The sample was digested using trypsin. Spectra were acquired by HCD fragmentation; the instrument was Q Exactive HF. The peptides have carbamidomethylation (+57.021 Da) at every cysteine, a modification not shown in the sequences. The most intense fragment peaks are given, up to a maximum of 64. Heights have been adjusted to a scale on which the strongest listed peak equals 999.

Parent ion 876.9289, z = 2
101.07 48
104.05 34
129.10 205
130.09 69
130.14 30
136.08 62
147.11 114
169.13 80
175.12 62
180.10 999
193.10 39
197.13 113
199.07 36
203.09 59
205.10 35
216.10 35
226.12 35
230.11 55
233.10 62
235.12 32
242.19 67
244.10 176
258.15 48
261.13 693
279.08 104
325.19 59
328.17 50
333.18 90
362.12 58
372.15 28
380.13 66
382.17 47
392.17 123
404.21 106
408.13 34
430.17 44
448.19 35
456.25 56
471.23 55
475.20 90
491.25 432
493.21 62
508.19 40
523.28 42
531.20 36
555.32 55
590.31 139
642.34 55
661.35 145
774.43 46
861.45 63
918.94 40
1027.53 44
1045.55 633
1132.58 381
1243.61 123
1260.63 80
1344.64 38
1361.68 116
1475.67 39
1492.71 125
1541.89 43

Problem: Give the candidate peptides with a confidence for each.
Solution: IM(+15.99)MTQSPSSLAVSAGEK
Match probability: 0.99

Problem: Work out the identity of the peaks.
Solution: 147.11 y(1) | 333.18 y(3) | 404.21 y(4) | 491.25 y(5) | 590.31 y(6) | 661.35 y(7) | 774.43 y(8) | 1045.55 y(11) | 523.28 y(11) 2+ | 1132.58 y(12) | 1260.63 y(13) | 1361.68 y(14) | 261.13 b(2) | 392.17 b(3) | 493.21 b(4) | 129.10 y(1)-H2O | 130.09 y(1)-NH3 | 258.15 y(2)-H2O | 1243.61 y(13)-NH3 | 197.13 b(2)-CH4SO | 328.17 b(3)-CH4SO | 475.20 b(4)-H2O | 205.10 int MT-CO | 216.10 int QS | 230.11 int TQ | 233.10 int MT | 279.08 int M(+15.99)M | 362.12 int M(+15.99)MT-H2O | 380.13 int M(+15.99)MT | 448.19 int MTQS | 456.25 int PSSLA | 508.19 int M(+15.99)MTQ | 555.32 int PSSLAV | 101.07 immonium Q | 104.05 immonium M

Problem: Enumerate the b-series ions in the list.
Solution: b2, b3 and b4.

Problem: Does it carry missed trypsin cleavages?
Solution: No site was missed.

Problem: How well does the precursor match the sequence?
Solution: The theoretical value, m/z 876.9290, yields a relative error of -0.1 ppm.

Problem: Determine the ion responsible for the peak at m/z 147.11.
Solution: The ion at m/z 147.11 is y(1), corresponding to the last residue (K), charge 1+.